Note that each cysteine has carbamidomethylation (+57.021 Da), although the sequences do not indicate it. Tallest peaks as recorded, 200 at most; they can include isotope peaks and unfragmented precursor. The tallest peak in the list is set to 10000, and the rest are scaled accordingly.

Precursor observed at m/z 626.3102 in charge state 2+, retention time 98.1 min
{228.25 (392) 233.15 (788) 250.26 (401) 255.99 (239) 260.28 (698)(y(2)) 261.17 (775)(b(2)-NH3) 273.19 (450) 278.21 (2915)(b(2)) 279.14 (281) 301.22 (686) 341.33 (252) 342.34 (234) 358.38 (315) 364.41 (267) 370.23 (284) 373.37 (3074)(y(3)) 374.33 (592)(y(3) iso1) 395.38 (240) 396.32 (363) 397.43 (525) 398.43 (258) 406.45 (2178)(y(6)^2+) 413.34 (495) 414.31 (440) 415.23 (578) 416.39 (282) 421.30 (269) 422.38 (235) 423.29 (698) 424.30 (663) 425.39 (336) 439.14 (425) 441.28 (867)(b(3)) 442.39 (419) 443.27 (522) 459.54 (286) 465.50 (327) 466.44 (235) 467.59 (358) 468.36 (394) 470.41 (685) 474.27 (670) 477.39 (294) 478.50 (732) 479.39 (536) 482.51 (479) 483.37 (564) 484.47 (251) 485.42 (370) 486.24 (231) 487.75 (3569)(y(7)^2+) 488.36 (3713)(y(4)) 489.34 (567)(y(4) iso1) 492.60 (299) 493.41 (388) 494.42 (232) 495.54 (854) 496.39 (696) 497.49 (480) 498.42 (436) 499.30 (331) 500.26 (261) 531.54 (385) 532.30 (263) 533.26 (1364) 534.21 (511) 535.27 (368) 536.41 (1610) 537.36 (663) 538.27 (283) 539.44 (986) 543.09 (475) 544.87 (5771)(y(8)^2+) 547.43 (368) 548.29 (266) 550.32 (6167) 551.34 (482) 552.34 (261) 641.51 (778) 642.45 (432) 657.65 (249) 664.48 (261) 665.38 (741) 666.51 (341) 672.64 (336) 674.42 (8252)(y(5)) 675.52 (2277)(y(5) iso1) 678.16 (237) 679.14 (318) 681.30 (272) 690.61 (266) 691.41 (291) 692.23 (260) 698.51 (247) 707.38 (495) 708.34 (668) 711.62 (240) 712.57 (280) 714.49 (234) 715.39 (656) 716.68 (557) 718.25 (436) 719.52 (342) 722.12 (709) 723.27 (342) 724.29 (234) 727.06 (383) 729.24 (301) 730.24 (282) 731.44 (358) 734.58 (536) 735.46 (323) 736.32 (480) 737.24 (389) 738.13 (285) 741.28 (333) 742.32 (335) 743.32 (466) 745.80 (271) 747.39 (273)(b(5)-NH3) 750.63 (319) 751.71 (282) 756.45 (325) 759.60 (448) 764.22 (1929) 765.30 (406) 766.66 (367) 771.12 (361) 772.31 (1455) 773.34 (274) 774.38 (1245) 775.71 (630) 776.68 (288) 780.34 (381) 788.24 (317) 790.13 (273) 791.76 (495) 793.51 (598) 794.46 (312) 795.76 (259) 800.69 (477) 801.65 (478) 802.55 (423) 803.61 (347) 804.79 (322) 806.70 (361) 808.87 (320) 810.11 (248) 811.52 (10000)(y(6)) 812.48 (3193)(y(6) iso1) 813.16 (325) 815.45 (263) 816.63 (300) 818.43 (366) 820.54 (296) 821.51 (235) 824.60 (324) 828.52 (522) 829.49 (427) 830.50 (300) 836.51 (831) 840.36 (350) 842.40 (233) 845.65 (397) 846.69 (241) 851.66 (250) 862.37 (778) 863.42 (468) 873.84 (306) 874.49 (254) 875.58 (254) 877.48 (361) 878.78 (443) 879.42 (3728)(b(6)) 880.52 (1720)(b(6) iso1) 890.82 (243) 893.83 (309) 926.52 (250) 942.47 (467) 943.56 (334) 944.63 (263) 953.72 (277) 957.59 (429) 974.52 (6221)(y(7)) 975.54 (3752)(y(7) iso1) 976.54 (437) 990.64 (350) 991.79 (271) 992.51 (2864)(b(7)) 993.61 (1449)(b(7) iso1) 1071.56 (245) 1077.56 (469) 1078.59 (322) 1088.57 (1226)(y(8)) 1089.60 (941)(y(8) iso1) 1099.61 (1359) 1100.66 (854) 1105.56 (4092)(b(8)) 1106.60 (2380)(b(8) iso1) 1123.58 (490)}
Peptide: YNYHWDLLK
Chance of being right: 99%
Precursor mass error: -2.0 ppm
Matched intensity: 49%
Backbone bonds with an ion: 8 of 8
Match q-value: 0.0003
Protein's organism: Bdellovibrio bacteriovorus
Order taken from the database: none

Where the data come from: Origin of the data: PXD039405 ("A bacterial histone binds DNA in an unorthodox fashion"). Conditions of this sample: organism: Bdellovibrio bacteriovorus; material: cells; extract: sucrose gradient top fraction (soluble cytosolic proteins); method: LTQ Orbitrap Velos, CID, 120 min stepped gradient. Enzyme used for proteolysis: trypsin. Fragmentation was done with CID. Expect fragment mass errors of up to 0.5 m/z.